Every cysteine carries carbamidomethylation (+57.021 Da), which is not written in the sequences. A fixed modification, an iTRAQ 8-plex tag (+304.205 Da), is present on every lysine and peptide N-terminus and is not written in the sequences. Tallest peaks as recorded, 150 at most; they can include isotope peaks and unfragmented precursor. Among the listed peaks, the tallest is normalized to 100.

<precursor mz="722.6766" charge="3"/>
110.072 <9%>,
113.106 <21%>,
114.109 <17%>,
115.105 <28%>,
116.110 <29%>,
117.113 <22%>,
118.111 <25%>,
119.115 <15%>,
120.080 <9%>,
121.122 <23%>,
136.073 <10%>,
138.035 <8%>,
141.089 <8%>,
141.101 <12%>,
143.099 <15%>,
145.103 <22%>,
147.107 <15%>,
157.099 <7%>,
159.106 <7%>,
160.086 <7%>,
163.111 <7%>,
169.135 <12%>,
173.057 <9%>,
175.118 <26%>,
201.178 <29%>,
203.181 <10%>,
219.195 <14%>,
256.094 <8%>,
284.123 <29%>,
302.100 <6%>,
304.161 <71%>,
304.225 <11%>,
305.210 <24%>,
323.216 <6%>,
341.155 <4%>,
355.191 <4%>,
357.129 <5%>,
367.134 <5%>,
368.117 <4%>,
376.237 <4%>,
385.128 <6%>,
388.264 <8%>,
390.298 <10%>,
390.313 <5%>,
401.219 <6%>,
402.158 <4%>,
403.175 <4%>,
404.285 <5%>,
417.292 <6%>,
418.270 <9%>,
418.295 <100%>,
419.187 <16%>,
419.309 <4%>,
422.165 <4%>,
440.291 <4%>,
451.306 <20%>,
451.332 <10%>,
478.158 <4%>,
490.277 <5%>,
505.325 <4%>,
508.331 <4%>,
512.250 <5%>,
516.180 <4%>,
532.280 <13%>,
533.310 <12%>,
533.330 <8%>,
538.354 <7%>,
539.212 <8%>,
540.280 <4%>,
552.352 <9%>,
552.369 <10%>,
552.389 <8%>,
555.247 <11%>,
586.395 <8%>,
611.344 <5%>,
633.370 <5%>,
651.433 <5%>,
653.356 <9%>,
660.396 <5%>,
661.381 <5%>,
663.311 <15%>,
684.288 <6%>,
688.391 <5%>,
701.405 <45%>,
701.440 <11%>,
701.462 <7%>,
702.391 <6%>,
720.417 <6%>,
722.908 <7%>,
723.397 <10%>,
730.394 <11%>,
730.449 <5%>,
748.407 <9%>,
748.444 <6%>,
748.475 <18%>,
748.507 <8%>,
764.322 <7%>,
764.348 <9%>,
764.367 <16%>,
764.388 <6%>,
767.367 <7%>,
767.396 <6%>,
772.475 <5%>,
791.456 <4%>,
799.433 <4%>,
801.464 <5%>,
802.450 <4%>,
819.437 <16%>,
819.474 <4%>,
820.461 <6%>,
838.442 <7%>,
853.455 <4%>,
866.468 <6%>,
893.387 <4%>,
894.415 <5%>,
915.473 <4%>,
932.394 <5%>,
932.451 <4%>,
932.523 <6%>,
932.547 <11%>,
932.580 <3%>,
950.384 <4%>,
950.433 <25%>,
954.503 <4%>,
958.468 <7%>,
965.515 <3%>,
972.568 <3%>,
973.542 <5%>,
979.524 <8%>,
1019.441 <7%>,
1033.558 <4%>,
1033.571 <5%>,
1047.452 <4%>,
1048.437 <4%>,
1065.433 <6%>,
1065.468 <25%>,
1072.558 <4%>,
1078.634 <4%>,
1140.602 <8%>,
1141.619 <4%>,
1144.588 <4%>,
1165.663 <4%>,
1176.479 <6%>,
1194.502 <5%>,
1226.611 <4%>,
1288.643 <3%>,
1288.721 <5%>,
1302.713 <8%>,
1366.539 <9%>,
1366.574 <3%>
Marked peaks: 113.106 reporter, 114.109 reporter, 115.105 reporter, 116.110 reporter, 117.113 reporter, 118.111 reporter, 119.115 reporter, 121.122 reporter, 175.118 y1, 284.123 internal PAD, 302.100 internal GDE, 304.161 y2, 305.210 tag ion, 390.298 a1, 402.158 y3-NH3, 418.295 b1, 419.187 y3, 532.280 y4, 586.395 b3, 663.311 y5, 701.405 b4, 764.367 y6, 893.387 y7, 950.433 y8, 954.503 b7-H2O, 1047.452 y9-H2O, 1048.437 y9-NH3, 1065.468 y9, 1176.479 y10-H2O, 1194.502 y10, 1366.539 y12
Suggested sequence: LPADVGDEN[+0.9840]GETMIDER, 99%
PTMs: deamidation on N9 | Elemental formula: C82[13C]7H144N23[15N]O36S | Share of listed intensity explained: 43% | Bond coverage: 14 of 16 | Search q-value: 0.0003 | Species: Arachis hypogaea | Order not fixed by the main ion series: P2-A3, G6-D7

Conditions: The sample was obtained from Arachis hypogaea. The sample: run type: fraction series; material: shell; extract: high-pH reversed-phase peptide fraction; itraq channels: mixed treatment conditions. The protease here was trypsin. Instrument: TripleTOF 5600.